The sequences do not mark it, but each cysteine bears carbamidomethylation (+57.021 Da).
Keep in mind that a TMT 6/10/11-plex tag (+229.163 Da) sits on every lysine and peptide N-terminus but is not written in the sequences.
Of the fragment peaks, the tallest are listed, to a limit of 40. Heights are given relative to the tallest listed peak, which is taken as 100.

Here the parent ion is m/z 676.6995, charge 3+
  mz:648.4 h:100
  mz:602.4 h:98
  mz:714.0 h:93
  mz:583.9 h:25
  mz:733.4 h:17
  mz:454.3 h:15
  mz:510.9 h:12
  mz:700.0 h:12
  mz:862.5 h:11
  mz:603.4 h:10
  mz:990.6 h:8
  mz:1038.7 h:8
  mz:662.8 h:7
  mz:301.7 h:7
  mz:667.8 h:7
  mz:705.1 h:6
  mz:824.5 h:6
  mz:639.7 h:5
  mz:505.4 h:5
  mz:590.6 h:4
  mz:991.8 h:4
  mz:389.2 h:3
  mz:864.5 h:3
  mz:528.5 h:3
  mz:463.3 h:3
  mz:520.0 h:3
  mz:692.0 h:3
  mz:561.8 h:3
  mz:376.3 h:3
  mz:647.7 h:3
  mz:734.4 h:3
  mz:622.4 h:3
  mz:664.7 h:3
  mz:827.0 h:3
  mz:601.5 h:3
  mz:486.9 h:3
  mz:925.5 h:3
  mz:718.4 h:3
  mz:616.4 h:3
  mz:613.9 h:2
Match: DHQTITIQEMPEK
Certainty: secure, 99%
Calculated mass: 2027.0763 Da
Precursor mass error: +0.2 ppm
Share of listed intensity explained: 83%
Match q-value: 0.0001
Protein's organism: Homo sapiens
Neutral mass: 2027.077 Da
Residues the ladder does not order: D1-I5
Fragment matches:
376.3,y1
454.3,a2 or b6-H2O^2
463.3,b6^2
505.4,y2
510.9,b7-H2O^2
520.0,b7^2
583.9,b8^2
602.4,y3
603.4,y3 isotope
648.4,b9^2
714.0,b10^2
733.4,y4
734.4,y4 isotope
824.5,b5
827.0,b12^2
862.5,y5
925.5,b6
990.6,y6
1038.7,b7

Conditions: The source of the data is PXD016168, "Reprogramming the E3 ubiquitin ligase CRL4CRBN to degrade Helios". Species sampled: Homo sapiens. Conditions of this sample: run type: fraction series; strain: Jurkat; material: cells; health: T-cell acute lymphoblastic leukemia cell line; time: 4 hours; tmt channels: vehicle (DMSO) x3, ALV1 1 µM, ALV2 1 µM; fraction: 10. The peptides come from proteins digested with trypsin. Setup: Orbitrap Fusion Lumos, CID. The fragment scans are low resolution (about ±0.5 m/z).